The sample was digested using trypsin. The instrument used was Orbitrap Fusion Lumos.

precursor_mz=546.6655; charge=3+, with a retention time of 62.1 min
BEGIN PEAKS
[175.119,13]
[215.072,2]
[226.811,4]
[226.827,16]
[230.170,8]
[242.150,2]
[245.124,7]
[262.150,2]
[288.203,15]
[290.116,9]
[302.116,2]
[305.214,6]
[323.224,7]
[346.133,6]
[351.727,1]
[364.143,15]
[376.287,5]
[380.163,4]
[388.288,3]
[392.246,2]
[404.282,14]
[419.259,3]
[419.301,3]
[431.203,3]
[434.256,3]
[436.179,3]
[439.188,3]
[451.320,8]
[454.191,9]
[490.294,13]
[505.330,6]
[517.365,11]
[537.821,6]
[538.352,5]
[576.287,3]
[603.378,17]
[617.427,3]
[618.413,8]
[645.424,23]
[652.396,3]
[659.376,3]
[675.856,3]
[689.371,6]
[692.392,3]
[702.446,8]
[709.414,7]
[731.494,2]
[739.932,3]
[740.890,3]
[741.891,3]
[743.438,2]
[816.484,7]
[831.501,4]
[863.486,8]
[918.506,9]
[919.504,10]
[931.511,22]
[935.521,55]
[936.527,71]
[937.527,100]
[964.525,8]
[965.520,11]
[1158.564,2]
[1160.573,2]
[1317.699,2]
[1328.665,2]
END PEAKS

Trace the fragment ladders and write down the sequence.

The precursor is at m/z 546.6655, its charge is 3+, and its neutral mass is 1636.975 Da.

y fragments, read from the C-terminus, starting with one water and one proton (19.018):
y1 451.320: +432.302 = K(+304.21)
y2 538.352: +87.032 = S
y3 652.396: +114.044 = N
y4 709.414: +57.018 = G
MH+ - last y ion: 928.57 = residues left unassigned

For the b series, read from the N-terminus and start from a proton (1.007):
b1 419.259: +418.252 = N with the terminal +304.21
b2 490.294: +71.035 = A
b3 603.378: +113.084 = L/I
b4 702.446: +99.068 = V
b5 816.484: +114.038 = N

Between the cleavages of b 816.484 and y 709.414, by the precursor mass: 113.09 = L/I

[TMTpro]-NALVNLGNSK[TMTpro] is the matched peptide, and its calculated mass is 1636.976 Da. Telling L from I takes more than these masses.

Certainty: very high, 99%
Annotated peaks:
intact tag: 305.214
b1: 419.259
y1: 451.320
b2: 490.294
y2: 538.352
b3: 603.378
y3: 652.396
y4-NH3: 692.392
b4: 702.446
y4: 709.414
b5: 816.484
y6-NH3: 919.504